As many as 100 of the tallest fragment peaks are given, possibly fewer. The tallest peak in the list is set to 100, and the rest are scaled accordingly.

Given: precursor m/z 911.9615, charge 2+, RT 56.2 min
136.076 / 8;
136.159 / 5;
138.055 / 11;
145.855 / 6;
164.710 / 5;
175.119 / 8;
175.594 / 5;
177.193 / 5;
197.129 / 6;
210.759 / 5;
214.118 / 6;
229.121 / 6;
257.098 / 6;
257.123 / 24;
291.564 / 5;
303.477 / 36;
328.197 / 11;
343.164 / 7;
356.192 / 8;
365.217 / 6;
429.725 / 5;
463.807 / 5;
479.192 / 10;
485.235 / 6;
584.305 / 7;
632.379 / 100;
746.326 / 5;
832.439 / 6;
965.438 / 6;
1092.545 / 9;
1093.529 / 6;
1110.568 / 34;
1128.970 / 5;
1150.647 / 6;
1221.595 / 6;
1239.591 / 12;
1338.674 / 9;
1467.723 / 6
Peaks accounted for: {"y3 +FAK": 365.217, "y6 +PGL": 632.379, "y9 +PYW[+31.9898]": 1110.568, "y10 +E": 1239.591, "y11 +V": 1338.674, "y12 +E": 1467.723, "b3 +AAN": 257.123, "b4 +V": 356.192, "b5 +E": 485.235, "b6 +V": 584.305, "y9-NH3": 1093.529, "y10-H2O": 1221.595, "a4": 328.197, "int(NV)": 214.118, "int(NVE)": 343.164, "int(PYW[+31.9898])": 479.192, "Y immonium": 136.076}
ID: AANVEVEPYW[+31.9898]PGLFAK
Probability correct: 0.40

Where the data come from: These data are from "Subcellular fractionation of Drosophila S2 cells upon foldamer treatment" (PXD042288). The sample analysed here came from Drosophila melanogaster. Sample conditions: material: cultured cells; medium: Schneider's Drosophila medium; time: 48 h. The peptides come from proteins digested with trypsin. Note that the data were acquired on Q Exactive HF with HCD fragmentation.